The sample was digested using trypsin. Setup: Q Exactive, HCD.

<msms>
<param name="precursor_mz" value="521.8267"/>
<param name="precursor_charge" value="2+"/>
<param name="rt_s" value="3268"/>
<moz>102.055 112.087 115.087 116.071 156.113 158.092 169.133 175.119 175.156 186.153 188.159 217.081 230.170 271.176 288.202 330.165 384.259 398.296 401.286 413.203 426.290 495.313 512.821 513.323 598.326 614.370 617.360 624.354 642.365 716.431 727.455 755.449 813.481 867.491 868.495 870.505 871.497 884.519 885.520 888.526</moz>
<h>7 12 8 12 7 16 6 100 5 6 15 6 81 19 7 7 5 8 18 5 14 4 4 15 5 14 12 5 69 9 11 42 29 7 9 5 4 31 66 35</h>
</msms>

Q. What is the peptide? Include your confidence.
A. {"RRLSELLR": 0.98}

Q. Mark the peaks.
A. 175.119 y1; 288.202 y2; 401.286 y3; 617.360 y5; 426.290 b3; 513.323 b4; 642.365 b5; 755.449 b6; 158.092 y1-NH3; 271.176 y2-NH3; 384.259 y3-NH3; 495.313 b4-H2O; 624.354 b5-H2O; 398.296 a3; 614.370 a5; 727.455 a6; 512.821 p-H2O(2+); 217.081 internal-SE; 330.165 internal-LSE; 102.055 imm. E; 112.087 imm. R-NH3

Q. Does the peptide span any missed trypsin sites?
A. n = 2; after R1 and R2.